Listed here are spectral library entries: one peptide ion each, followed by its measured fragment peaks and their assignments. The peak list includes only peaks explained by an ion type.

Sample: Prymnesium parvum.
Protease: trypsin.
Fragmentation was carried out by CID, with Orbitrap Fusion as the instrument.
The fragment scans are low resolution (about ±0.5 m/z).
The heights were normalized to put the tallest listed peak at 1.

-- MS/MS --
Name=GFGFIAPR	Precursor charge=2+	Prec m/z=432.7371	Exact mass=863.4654
peak_mz;intensity;Ion
177.1;0.32;a2
205.1;0.33;b2
262.1;0.14;b3
272.2;0.21;y2
330.8;0.04;y6^2+
343.3;0.90;y3
381.2;0.24;a4
409.2;0.69;b4
410.2;0.18;b4 M+1
423.7;0.19;parent-H2O^2+
456.3;1.00;y4
457.3;0.32;y4 M+1
522.3;0.55;b5
523.3;0.25;b5 M+1
593.3;0.14;b6
594.3;0.07;b6 M+1
603.4;0.12;y5
604.4;0.06;y5 M+1
660.4;0.60;y6
661.4;0.29;y6 M+1
Estimated probability: 0.99

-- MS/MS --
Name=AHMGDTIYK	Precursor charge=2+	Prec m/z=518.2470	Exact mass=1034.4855
peak_mz;intensity;Ion
181.2;0.06;a2
209.1;0.51;b2
310.2;0.09;y2
322.2;0.04;b3-H2O
340.2;0.29;b3
482.8;0.27;y8^2+
509.3;0.24;parent-H2O^2+
512.2;0.09;b5
524.3;0.11;y4
696.4;0.39;y6
708.4;0.03;b7-H2O
726.4;0.07;b7
827.5;1.00;y7
889.4;0.08;b8
Estimated probability: 0.99